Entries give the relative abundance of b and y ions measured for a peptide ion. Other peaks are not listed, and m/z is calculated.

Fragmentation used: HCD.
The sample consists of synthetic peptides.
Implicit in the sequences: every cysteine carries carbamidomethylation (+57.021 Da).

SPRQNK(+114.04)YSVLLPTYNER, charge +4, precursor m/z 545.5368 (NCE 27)
• 175.119 | 0.05 y1
• 185.092 | 0.01 b2
• 291.138 | 0.02 y4++
• 304.162 | 0.02 y2
• 341.193 | 0.03 b3
• 390.188 | 1.00 y6++
• 413.220 | 0.11 b6++
• 418.204 | 0.14 y3
• 429.898 | 0.02 b10+++
• 446.730 | 0.03 y7++
• 469.252 | 0.03 b4
• 494.752 | 0.11 b7++
• 538.268 | 0.10 b8++
• 581.268 | 0.36 y4
• 583.295 | 0.10 b5
• 587.802 | 0.42 b9++
• 644.344 | 0.82 b10++
• 682.315 | 0.39 y5
• 700.886 | 0.22 b11++
• 779.368 | 0.89 y6
• 825.433 | 0.06 b6
• 892.452 | 0.02 y7
• 988.496 | 0.07 b7
• 1075.528 | 0.02 b8
• 1174.596 | 0.02 b9
• 1287.680 | 0.01 b10

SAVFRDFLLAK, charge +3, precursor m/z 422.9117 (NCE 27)
• 147.113 | 0.18 y1
• 159.076 | 0.24 b2
• 218.150 | 0.22 y2
• 258.145 | 0.02 b3
• 331.234 | 0.08 y3
• 431.761 | 0.03 y7++
• 444.318 | 0.02 y4
• 505.295 | 0.44 y8++
• 554.829 | 1.00 y9++
• 590.348 | 0.24 y10++
• 706.413 | 0.01 y6
• 823.410 | 0.01 b7
• 936.494 | 0.01 b8

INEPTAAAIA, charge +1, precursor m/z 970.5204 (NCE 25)
• 357.177 | 0.03 b3
• 555.277 | 0.06 b5
• 614.351 | 0.31 y7
• 626.314 | 0.19 b6
• 697.352 | 0.45 b7
• 743.393 | 0.06 y8
• 768.389 | 1.00 b8
• 881.473 | 0.69 b9

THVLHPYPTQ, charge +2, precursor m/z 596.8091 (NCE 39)
• 147.076 | 0.72 y1
• 239.114 | 1.00 b2
• 248.124 | 0.62 y2
• 294.666 | 0.10 b5++
• 338.182 | 0.74 b3
• 343.193 | 0.08 b6++
• 345.177 | 0.81 y3
• 424.724 | 0.05 b7++
• 451.266 | 0.27 b4
• 508.240 | 0.06 y4
• 588.325 | 0.25 b5
• 605.293 | 0.07 y5
• 685.378 | 0.03 b6
• 848.441 | 0.04 b7
• 954.504 | 0.02 y8

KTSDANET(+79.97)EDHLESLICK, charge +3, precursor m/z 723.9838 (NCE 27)
• 147.113 | 0.35 y1
• 230.150 | 0.17 b2
• 307.143 | 1.00 y2
• 420.228 | 0.17 y3
• 432.209 | 0.19 b4
• 500.268 | 0.45 y8++
• 557.782 | 0.26 y9++
• 620.344 | 0.26 y5
• 622.303 | 0.29 y10++
• 654.741 | 0.25 b11++
• 711.283 | 0.25 b12++
• 746.332 | 0.17 b7
• 749.386 | 0.69 y6
• 775.804 | 0.16 b13++
• 862.470 | 0.44 y7
• 869.871 | 0.31 y14++
• 875.862 | 0.19 b15++
• 927.385 | 0.25 y15++
• 932.404 | 0.23 b16++
• 970.901 | 0.73 y16++
• 1012.419 | 0.43 b17++
• 1021.425 | 0.64 y17++

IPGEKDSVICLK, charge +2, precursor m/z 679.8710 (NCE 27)
• 147.113 | 0.05 y1
• 211.144 | 0.03 b2
• 260.197 | 0.05 y2
• 397.208 | 0.03 b4
• 420.228 | 0.06 y3
• 525.303 | 0.02 b5
• 533.312 | 0.02 y4
• 550.276 | 0.06 b10++
• 574.803 | 0.10 y10++
• 606.818 | 0.03 b11++
• 623.329 | 1.00 y11++
• 640.330 | 0.02 b6
• 719.412 | 0.03 y6
• 826.430 | 0.03 b8
• 834.439 | 0.06 y7
• 939.515 | 0.03 b9
• 962.534 | 0.04 y8
• 1091.577 | 0.01 y9
• 1099.545 | 0.04 b10
• 1148.598 | 0.07 y10
• 1212.629 | 0.03 b11
• 1245.651 | 0.02 y11